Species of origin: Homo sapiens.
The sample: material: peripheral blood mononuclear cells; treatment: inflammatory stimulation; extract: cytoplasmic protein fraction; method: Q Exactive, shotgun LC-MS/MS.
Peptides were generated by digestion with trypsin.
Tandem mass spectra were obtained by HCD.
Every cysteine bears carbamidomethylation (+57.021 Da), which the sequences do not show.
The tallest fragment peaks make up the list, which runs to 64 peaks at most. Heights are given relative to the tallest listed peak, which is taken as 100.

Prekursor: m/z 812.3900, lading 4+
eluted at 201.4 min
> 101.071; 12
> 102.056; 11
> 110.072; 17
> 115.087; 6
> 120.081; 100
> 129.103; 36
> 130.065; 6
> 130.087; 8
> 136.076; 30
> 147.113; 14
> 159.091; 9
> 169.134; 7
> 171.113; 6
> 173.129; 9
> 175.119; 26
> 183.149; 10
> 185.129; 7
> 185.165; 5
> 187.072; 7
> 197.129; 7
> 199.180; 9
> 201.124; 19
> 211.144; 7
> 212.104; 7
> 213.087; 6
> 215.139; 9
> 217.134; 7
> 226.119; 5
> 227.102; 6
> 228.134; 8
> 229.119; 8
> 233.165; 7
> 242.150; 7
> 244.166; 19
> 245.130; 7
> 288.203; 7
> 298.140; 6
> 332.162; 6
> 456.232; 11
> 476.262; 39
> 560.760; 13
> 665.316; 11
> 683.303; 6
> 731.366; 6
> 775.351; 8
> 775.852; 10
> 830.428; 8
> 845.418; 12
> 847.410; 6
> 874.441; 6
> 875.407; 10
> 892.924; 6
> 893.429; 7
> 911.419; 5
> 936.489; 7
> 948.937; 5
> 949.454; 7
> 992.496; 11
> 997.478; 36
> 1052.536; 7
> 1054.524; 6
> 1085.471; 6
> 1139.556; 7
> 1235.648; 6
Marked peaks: y1 +R at 175.119, y4 +GPF at 476.262, y11++ at 560.760, y15++ at 775.351, y17++ +SL at 875.407, y18++ +F at 948.937, y19++ +P at 997.478, y19+++ at 665.316, b7 at 845.418, b8 +F at 992.496, b9 +F at 1139.556, b18-H2O++ at 1054.524, int PFS at 332.162, Imm-Q at 101.071, Imm-E at 102.056, Imm-F at 120.081, y15++ 13C at 775.852
Likeliest peptide: KCDISLQFFLPFSLGKEDGSGDRGDGPFR at M+1 90%
Modified residues: only the fixed ones; Chemical formula: C144H217N39O45S; Monoisotopic mass: 3244.5611 Da; Backbone bonds with an ion: 10 of 28; Source protein: X-ray repair cross-complementing protein 5 (XRCC5, P13010); Residues: 156-184; Residues the ladder does not order: K1-Q7, S13-L14, G15-D18, G19-D25, G26-F28